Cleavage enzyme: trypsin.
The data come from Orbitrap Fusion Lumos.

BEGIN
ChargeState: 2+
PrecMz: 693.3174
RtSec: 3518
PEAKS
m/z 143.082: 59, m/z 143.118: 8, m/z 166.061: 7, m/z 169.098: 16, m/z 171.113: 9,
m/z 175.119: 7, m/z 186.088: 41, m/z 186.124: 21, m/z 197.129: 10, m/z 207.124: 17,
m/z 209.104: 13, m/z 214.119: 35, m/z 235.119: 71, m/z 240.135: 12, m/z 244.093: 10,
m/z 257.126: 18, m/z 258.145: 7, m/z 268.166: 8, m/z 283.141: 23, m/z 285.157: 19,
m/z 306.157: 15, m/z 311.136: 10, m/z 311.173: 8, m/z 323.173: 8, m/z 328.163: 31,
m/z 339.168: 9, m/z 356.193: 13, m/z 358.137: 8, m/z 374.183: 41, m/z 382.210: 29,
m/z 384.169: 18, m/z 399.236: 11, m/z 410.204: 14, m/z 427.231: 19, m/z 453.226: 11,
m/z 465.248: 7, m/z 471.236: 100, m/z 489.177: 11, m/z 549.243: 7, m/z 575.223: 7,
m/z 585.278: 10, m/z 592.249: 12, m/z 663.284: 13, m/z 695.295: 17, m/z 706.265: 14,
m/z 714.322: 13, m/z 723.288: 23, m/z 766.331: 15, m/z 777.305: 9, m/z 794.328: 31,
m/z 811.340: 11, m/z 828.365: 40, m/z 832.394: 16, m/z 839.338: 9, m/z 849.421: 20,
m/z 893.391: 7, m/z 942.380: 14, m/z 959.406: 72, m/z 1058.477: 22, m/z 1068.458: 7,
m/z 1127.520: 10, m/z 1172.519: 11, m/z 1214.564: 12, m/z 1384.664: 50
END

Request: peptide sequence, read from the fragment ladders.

The neutral mass of the precursor (m/z 693.3174, 2+) is 1384.620 Da.

Start at 19.018 (water plus a proton) and follow the y series from the C-terminus:
y? 374.183: +355.165 = residues left unassigned
y? 471.236: +97.053 = P
y? 585.278: +114.042 = N
y? 714.322: +129.044 = E
y? 828.365: +114.043 = N
y? 959.406: +131.041 = M
y? 1058.477: +99.071 = V
y? 1172.519: +114.042 = N
The gap from the last y ion to the whole peptide (MH+) is 213.11, which corresponds to a gap consistent with G + R, or N + V

The b ladder begins at 1.007 (a proton) and is read from the N-terminus:
b2 143.082: +142.075 = perhaps A + A
b3 214.119: +71.037 = A
b4 328.163: +114.044 = N
b5 427.231: +99.068 = V

These steps get as far as {142.075}ANVMNENP{355.165}, leaving the gaps open.

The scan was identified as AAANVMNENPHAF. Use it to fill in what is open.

142.075 = AA (calculated 142.074)
355.165 = HAF (calculated 355.164)
Whole peptide: calculated 1384.619 Da, measured 1384.620.

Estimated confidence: confident
Labelled peaks: 374.18 y3 | 471.24 y4 | 585.28 y5 | 714.32 y6 | 828.37 y7 | 959.41 y8 | 1058.48 y9 | 1172.52 y10 | 143.08 b2 | 214.12 b3 | 328.16 b4 | 427.23 b5 | 453.23 y4-18 | 811.34 y7-17 | 942.38 y8-17 | 311.14 b4-17 | 410.20 b5-17 | 186.12 a3 | 399.24 a5 | 186.09 int AN | 207.12 int PH-28 | 209.10 int HA | 235.12 int PH | 244.09 int NE | 257.13 int AAN | 285.16 int ANV | 306.16 int PHA | 356.19 int AANV | 358.14 int NEN | 489.18 int MNEN